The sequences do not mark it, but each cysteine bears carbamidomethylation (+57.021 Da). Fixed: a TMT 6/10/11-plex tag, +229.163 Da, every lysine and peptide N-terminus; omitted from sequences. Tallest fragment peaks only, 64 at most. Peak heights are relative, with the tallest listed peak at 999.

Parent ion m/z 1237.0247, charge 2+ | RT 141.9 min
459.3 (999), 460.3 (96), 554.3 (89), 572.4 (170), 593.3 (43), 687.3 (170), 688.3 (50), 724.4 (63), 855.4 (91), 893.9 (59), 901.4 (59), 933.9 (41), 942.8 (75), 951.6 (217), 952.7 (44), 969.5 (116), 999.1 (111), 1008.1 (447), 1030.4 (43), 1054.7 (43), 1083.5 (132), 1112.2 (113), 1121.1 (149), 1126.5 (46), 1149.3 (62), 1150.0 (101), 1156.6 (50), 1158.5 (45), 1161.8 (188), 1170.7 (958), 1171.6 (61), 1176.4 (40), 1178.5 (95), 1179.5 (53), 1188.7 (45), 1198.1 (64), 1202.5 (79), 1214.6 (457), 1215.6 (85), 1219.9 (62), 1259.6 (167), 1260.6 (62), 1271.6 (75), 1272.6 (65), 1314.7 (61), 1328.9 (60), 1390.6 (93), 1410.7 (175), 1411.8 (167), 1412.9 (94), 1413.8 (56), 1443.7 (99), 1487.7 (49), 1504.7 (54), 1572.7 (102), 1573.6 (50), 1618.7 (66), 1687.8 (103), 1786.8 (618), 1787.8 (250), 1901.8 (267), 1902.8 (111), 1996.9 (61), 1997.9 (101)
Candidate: FSEMMNNMGGDEDVDLPEVD (confident, 99%)
Chemical formula: C99[13C]4H158N23[15N]O40S3; Precursor mass error: +0.6 ppm; Cleavages seen: 13 of 19; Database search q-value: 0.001; Protein match: Prostaglandin E synthase 3 (PTGES3, Q15185); Protein positions: 123-142; Protein's organism: Homo sapiens; Neutral mass: 2472.035 Da
Marked peaks: 459.3 (y4), 572.4 (y5), 687.3 (y6), 901.4 (y8), 1030.4 (y9), 1202.5 (y11), 1259.6 (y12), 1390.6 (y13), 1504.7 (y14), 1618.7 (y15), 593.3 (b3), 724.4 (b4), 855.4 (b5), 969.5 (b6), 1083.5 (b7), 1214.6 (b8), 1271.6 (b9), 1443.7 (b11), 1572.7 (b12), 1687.8 (b13), 1786.8 (b14), 1901.8 (b15), 554.3 (y5-H2O), 1487.7 (y14-NH3), 951.6 (b6-H2O), 1996.9 (b16-H2O), 1997.9 (b16-NH3), 460.3 (y4+i), 688.3 (y6+i), 952.7 (b6-H2O+i), 1215.6 (b8+i), 1260.6 (y12+i), 1272.6 (b9+i), 1573.6 (b12+i), 1787.8 (b14+i), 1902.8 (b15+i)

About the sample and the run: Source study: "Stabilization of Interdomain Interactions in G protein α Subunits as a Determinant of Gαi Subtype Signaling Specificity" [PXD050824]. The sample analysed here came from Homo sapiens. Cleaved with trypsin. Acquisition details: instrument Orbitrap Fusion, fragmentation CID. Expect fragment mass errors of up to 0.5 m/z.